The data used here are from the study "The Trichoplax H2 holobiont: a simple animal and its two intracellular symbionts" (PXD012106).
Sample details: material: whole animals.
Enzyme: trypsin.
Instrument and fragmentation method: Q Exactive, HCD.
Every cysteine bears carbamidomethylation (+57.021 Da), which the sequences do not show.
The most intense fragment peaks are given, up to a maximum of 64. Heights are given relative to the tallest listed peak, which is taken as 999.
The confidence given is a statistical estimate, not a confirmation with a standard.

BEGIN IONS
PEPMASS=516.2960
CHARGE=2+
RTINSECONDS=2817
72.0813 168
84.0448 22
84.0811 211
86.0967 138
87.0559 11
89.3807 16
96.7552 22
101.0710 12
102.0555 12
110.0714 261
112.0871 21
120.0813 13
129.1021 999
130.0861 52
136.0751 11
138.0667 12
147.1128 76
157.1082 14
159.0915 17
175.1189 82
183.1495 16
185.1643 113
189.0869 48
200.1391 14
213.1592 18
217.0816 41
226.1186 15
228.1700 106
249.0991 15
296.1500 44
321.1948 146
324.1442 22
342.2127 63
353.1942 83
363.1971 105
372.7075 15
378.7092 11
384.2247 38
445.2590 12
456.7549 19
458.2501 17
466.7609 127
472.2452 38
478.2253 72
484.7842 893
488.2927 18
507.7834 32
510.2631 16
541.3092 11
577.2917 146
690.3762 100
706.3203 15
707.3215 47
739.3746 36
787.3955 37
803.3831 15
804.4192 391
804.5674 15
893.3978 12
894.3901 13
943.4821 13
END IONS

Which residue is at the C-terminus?
Arginine, symbol R.

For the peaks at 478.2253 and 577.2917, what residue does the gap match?
A residue mass of 99.0684, that of valine (V), matches the observed gap of 99.0664.

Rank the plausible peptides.
VKNLVDSTR, probability 0.99

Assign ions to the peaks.
y7 (804.42) | K-NH3 immonium (84.08) | V immonium (72.08) | y5 (577.29) | L/I immonium (86.10) | y8^2+ (466.76) | b2 (228.17) | y3 (363.20) | y6 (690.38) | y1 (175.12) | y4 (478.23) | b3 (342.21) | y7-NH3 (787.40) | precursor-NH3^2+ (507.78) | R-NH3 immonium (112.09) | y8-NH3^2+ (458.25) | y1-H2O (157.11) | N immonium (87.06)

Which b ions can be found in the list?
b2 and b3.

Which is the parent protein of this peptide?
Peptidase M14 domain-containing protein (TRIADDRAFT_35864, B3RVR7, Trichoplax adhaerens), residues 79 to 87.

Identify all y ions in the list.
y1, y3, y4, y5, y6, y7 and y8.